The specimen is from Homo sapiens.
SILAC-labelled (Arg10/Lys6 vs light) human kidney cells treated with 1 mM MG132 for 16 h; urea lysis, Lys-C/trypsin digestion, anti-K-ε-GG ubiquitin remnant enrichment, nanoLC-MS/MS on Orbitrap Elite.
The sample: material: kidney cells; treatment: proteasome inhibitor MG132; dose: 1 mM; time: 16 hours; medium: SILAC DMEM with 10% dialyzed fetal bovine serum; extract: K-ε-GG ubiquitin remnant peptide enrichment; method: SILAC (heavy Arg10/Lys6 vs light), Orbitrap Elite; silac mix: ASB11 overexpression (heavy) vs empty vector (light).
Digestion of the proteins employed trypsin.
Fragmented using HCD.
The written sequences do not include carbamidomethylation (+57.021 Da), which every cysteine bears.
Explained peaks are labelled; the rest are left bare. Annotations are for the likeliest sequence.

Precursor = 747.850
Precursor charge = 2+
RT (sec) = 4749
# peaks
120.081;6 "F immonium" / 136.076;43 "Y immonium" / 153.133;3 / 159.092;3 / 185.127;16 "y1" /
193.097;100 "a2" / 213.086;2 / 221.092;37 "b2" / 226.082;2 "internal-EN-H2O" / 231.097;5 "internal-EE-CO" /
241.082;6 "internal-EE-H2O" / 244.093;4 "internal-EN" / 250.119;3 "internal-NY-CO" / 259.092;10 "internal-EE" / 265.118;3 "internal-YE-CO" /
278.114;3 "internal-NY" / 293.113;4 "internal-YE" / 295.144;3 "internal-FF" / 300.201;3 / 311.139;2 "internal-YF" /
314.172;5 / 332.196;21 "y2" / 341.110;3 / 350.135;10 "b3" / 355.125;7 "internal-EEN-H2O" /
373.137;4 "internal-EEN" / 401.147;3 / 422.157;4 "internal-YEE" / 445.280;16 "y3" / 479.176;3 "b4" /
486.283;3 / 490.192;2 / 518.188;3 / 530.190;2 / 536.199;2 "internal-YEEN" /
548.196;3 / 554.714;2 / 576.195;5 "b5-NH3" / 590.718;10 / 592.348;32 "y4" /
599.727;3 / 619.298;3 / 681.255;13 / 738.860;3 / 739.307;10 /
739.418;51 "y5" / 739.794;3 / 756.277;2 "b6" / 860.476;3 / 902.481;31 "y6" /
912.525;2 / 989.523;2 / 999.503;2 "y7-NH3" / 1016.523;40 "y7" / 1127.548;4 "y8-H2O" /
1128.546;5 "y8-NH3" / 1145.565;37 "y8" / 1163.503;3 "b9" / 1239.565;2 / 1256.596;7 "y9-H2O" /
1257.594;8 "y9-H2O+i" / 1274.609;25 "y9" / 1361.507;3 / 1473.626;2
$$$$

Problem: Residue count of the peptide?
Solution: Number of residues: 11.

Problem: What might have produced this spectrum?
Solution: GYEENYFFIFR[Label:13C(6)15N(4)]
Conf.: almost certain

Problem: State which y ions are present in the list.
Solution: y1, y2, y3, y4, y5, y6, y7, y8 and y9.

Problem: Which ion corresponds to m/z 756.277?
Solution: It is b6 at m/z 756.277: the first 6 residues (GYEENY), charge 1+.

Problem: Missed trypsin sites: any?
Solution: The peptide contains none.

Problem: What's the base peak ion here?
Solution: m/z 193.097 is labelled a2, which refers to the first 2 residues (GY), charge 1+, minus CO.